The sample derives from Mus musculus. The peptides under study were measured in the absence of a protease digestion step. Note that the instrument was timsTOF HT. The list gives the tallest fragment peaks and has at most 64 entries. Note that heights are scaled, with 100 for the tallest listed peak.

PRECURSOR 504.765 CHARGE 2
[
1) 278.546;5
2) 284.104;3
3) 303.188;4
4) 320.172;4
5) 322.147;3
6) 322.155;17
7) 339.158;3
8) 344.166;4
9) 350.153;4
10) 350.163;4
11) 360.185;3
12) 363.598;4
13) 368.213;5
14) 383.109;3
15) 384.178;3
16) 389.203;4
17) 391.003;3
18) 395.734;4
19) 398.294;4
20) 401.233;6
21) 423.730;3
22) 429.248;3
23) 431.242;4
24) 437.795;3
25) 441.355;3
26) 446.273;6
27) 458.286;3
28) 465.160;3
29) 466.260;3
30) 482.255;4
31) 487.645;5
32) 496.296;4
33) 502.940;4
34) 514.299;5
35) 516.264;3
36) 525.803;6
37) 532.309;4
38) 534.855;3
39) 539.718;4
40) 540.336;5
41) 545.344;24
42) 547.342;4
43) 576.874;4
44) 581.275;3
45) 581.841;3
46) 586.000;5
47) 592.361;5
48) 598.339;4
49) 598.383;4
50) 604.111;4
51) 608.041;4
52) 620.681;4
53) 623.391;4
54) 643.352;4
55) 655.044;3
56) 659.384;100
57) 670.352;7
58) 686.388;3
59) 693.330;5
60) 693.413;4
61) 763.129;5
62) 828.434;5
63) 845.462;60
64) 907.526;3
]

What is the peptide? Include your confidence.
YWNVRGLT (confident, 99%)

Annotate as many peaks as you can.
a2+	322.155
b2+	350.153
b5++	360.185
y4-NH3+	429.248
y4+	446.273
y5+	545.344
y6+	659.384
y7-NH3+	828.434
y7+	845.462